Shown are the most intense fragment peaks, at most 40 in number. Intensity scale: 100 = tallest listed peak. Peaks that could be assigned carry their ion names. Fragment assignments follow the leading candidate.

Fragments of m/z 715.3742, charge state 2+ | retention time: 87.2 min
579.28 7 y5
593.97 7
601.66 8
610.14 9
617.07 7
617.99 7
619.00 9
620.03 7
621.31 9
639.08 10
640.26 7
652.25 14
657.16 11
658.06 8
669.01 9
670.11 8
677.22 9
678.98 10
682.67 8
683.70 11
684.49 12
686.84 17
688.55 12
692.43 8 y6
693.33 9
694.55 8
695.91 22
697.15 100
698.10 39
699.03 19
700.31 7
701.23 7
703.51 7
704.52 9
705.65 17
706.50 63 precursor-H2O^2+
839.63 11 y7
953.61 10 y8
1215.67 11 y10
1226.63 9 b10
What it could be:
- LTDFNFLM[+31.9898]VLGK: 0.75
Neutral mass: 1428.734 Da

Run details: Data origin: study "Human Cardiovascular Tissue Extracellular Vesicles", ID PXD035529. Conditions of this sample: organism: Homo sapiens; material: aortic valve tissue extracellular vesicles. Cleavage enzyme: trypsin. Fragmentation: CID; instrument: Orbitrap Fusion Lumos. The fragment scans are low resolution (about ±0.5 m/z).